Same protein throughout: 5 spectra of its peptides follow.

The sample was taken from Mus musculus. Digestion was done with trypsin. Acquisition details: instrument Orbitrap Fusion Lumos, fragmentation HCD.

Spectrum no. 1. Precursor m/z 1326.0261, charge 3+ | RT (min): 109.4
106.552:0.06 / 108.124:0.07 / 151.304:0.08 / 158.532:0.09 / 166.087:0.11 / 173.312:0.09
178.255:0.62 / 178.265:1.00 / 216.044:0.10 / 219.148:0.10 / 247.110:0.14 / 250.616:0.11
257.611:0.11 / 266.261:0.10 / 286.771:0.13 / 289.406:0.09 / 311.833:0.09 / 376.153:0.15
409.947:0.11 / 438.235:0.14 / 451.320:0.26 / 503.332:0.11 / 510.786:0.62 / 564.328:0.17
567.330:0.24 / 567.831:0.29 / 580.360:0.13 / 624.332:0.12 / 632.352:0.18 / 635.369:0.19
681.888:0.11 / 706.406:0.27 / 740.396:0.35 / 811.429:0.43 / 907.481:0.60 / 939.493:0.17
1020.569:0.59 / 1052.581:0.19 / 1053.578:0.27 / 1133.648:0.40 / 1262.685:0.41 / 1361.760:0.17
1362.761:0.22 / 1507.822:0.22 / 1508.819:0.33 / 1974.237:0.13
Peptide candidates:
#1 [+304.2071]-TGTAASNLIEVFVDGQSVM[+15.9949]VEPGTTVLQAC[+57.0215]EK[+304.2071] - fairly high
#2 [+304.2071]-TGTAASNLIEVFVDGQSVMVEP[+15.9949]GTTVLQAC[+57.0215]EK[+304.2071] - very low
Fragment annotation (first sequence):
247.110	int. VM[+15.9949]
376.153	int. M[+15.9949]VE
451.320	y1
564.328	b3
567.330	y7-18^2+
567.831	y7-18^2+ isotope
580.360	y2
635.369	b4
706.406	b5
740.396	y3
811.429	y4
907.481	b7
939.493	y5
1020.569	b8
1052.581	y6
1133.648	b9
1262.685	b10
1361.760	b11
1362.761	b11 isotope
1507.822	y11
1508.819	b12

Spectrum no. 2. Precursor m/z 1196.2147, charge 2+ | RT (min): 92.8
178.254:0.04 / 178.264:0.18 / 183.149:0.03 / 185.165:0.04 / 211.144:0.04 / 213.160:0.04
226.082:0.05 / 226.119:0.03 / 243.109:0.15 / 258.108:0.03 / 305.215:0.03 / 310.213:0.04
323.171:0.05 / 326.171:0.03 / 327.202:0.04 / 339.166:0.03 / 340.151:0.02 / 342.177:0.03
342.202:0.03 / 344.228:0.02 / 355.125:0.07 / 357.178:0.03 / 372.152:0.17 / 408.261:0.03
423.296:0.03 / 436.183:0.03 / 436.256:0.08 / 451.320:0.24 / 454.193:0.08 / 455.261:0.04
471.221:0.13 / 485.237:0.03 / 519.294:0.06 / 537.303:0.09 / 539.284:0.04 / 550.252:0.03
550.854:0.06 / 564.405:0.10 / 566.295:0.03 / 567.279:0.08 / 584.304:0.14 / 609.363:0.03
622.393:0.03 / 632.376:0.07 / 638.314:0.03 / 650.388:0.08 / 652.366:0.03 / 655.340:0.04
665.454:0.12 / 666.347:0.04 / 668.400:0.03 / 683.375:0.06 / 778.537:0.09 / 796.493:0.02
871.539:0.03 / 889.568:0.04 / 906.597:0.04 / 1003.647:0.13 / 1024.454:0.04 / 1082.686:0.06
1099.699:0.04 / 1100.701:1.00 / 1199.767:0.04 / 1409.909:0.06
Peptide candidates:
#1 LVNQEVLADPLVPPQLTIK[+304.2071] - high
Fragment annotation:
183.149	int. PL-28
185.165	a2
211.144	int. PL
213.160	b2
226.119	int. PQ
243.109	int. NQ
258.108	int. QE
305.215	cleaved tag
310.213	int. PLV
323.171	int. PPQ
326.171	int. DPL
327.202	b3
339.166	int. QEV-18
342.177	int. VNQ
342.202	int. EVL
357.178	int. QEV
372.152	int. NQE
436.256	int. PPQL
451.320	y1
455.261	b4
471.221	int. VNQE
537.303	int. PPQLT
564.405	y2
566.295	b5-18
567.279	b5-17
584.304	b5
632.376	int. PLVPPQ
650.388	int. PPQLTI
665.454	y3
666.347	b6-17
683.375	b6
778.537	y4
889.568	y5-17
906.597	y5
1003.647	y6
1082.686	y7-18
1100.701	y7
1199.767	y8
1409.909	y10

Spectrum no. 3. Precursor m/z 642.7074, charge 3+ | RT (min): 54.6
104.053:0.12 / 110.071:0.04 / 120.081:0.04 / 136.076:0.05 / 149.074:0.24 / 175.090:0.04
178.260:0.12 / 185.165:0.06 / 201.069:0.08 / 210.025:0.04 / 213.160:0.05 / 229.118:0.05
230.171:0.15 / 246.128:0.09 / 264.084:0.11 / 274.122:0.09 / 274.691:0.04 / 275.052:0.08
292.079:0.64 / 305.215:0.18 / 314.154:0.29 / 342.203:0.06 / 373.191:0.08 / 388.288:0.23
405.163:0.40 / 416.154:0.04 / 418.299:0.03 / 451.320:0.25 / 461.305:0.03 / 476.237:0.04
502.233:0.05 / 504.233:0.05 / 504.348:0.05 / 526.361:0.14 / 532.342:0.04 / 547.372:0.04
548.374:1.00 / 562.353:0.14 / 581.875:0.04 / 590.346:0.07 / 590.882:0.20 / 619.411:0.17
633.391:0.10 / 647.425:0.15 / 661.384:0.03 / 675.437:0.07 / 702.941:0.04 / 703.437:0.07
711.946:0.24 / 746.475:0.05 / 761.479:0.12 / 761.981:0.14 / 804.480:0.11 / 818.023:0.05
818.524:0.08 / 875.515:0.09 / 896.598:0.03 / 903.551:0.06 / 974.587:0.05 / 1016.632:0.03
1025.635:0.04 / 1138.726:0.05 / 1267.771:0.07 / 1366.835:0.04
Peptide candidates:
#1 MC[+57.0215]LVEIEK[+304.2071]APK[+304.2071] - high
Fragment annotation:
104.053	imm(M)
185.165	int. LV-28
213.160	int. LV
229.118	int. VE
246.128	int. C[+57.0215]L-28
264.084	a2
274.122	int. C[+57.0215]L
274.691	y2^2+
292.079	b2
305.215	cleaved tag
342.203	int. LVE
373.191	int. C[+57.0215]LV
405.163	b3
451.320	y1
476.237	a4
502.233	int. C[+57.0215]LVE
504.233	b4
504.348	int. K[+304.2071]A
526.361	y4^2+
548.374	y2
562.353	int. EK[+304.2071]
581.875	y5-18^2+
590.882	y5^2+
619.411	y3
633.391	int. EK[+304.2071]A
647.425	y6^2+
675.437	int. IEK[+304.2071]
702.941	y7-18^2+
703.437	y7-17^2+
711.946	y7^2+
746.475	int. IEK[+304.2071]A
761.479	y8^2+
761.981	y8^2+ isotope
804.480	int. EIEK[+304.2071]
818.023	y9^2+
818.524	y9^2+ isotope

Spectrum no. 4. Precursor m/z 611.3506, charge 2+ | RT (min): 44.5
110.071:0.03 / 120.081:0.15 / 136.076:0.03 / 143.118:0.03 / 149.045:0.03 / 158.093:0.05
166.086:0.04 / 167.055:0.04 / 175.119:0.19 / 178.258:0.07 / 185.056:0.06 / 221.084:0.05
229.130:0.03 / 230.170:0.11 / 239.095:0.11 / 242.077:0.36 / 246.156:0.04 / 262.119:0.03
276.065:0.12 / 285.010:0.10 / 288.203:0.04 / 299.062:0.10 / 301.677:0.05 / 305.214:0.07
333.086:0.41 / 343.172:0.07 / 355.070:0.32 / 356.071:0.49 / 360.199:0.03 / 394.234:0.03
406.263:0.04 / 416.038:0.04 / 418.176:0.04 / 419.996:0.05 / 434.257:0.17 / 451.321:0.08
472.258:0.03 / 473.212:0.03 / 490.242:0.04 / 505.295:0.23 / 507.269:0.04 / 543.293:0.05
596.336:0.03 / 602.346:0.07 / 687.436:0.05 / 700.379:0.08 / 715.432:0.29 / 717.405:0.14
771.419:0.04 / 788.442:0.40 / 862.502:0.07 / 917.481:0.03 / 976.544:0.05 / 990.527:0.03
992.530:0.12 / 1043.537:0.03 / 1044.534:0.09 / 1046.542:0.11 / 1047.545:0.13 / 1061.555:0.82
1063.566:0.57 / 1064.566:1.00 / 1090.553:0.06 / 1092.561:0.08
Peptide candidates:
#1 [+304.2071]-EAPLFNAR - high
Fragment annotation:
120.081	imm(F)
158.093	y1-17
175.119	y1
229.130	y2-17
246.156	y2
305.214	cleaved tag
343.172	y3-17
360.199	y3
406.263	a1
434.257	b1
472.258	int. PLFN
490.242	y4-17
505.295	b2
507.269	y4
543.293	int. PLFNA
602.346	b3
687.436	a4
700.379	y6-17
715.432	b4
717.405	y6
771.419	y7-17
788.442	y7
862.502	b5
976.544	b6

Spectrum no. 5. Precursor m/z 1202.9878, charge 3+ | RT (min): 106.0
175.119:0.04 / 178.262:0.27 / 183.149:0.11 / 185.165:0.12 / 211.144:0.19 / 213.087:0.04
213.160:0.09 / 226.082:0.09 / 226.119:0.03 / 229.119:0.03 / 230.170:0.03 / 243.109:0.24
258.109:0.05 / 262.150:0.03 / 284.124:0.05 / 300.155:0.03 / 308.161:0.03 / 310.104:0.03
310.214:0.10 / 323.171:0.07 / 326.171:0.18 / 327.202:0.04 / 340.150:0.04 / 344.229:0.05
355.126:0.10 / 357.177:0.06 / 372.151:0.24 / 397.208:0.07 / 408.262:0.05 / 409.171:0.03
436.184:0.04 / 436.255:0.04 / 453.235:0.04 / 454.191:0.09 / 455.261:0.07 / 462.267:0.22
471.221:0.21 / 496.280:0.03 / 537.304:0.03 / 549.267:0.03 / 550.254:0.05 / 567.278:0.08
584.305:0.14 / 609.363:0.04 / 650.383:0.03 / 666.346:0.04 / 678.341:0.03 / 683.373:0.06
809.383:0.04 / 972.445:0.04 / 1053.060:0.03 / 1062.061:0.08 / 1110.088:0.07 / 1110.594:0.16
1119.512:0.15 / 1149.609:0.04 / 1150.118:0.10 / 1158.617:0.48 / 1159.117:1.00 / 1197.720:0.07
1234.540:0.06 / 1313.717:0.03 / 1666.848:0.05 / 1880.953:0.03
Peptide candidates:
#1 LVNQEVLADPLVPPQLTIK[+304.2071]DFYMTDSISR - high
Fragment annotation:
175.119	y1
185.165	a2
213.160	b2
262.150	y2
284.124	int. ADP
300.155	int. LAD
310.214	int. PLV
323.171	int. PPQ
326.171	int. DPL
327.202	b3
357.177	int. QEV
372.151	int. NQE
397.208	int. LADP
436.255	int. PPQL
455.261	b4
462.267	y4
471.221	int. VNQE
537.304	int. PPQLT
567.278	b5-17
584.305	b5
650.383	int. PPQLTI
666.346	b6-17
678.341	y6
683.373	b6
809.383	y7
972.445	y8
1110.088	y16^2+
1110.594	y16^2+ isotope
1119.512	y9
1149.609	y17-18^2+
1150.118	y17-18^2+ isotope
1158.617	y17^2+
1159.117	y17^2+ isotope
1234.540	y10
1666.848	y11

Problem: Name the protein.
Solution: NADH-ubiquinone oxidoreductase 75 kDa subunit, mitochondrial (Ndufs1, Q91VD9).

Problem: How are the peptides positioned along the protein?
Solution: TGTAASNLIEVFVDGQSVMVEPGTTVLQACEK (24-55), MCLVEIEKAPK (77-87), EAPLFNAR (410-417), LVNQEVLADPLVPPQLTIK (674-692), LVNQEVLADPLVPPQLTIKDFYMTDSISR (674-702).

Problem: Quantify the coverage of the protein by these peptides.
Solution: The peptides include 80 of the 727 residues of the protein (11%).